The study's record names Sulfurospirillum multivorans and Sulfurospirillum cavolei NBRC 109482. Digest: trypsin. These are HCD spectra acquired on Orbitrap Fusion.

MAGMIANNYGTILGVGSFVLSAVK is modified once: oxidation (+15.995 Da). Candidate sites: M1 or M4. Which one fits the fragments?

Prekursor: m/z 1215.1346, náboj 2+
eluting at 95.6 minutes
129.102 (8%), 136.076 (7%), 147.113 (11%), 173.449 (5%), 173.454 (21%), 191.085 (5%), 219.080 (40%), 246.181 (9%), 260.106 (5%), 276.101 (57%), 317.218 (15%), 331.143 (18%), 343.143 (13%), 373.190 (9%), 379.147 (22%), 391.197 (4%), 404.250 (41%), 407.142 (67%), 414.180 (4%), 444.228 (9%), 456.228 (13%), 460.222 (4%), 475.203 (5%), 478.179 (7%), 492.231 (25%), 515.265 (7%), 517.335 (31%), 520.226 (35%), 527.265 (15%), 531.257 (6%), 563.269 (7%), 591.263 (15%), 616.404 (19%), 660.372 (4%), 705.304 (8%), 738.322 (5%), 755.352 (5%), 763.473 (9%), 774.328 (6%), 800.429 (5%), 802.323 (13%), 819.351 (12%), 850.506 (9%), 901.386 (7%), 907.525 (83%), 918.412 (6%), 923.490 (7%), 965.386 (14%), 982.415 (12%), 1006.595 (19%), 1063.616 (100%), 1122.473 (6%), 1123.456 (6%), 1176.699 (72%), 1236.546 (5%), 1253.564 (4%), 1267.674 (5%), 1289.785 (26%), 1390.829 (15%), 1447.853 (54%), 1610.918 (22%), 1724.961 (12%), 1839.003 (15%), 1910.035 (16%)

The ions b2 at 219.080 and b3 at 276.101 fit M1 and not M4. The modified site is M1, giving M(ox)AGMIANNYGTILGVGSFVLSAVK.

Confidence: 0.95
Interpreted peaks: y1-H2O (129.102) | imm Y (136.076) | y1 (147.113) | a2 (191.085) | b2 (219.080) | y2 (246.181) | AGM internal (260.106) | b3 (276.101) | y3 (317.218) | b4-CH4SO (343.143) | AGMI internal (373.190) | a4 (379.147) | VGSF internal (391.197) | y4 (404.250) | b4 (407.142) | b5-CH4SO (456.228) | a5 (492.231) | y5 (517.335) | b5 (520.226) | b6-CH4SO (527.265) | a6 (563.269) | b6 (591.263) | y6 (616.404) | b7 (705.304) | b8-CH4SO (755.352) | y7 (763.473) | b8-NH3 (802.323) | b8 (819.351) | y8 (850.506) | y9 (907.525) | b9-CH4SO (918.412) | b9-NH3 (965.386) | b9 (982.415) | y10 (1006.595) | y11 (1063.616) | b11-H2O (1122.473) | b11-NH3 (1123.456) | y12 (1176.699) | b12-NH3 (1236.546) | b12 (1253.564) | y13 (1289.785) | y14 (1390.829) | y15 (1447.853) | y16 (1610.918) | y17 (1724.961) | y18 (1839.003) | y19 (1910.035)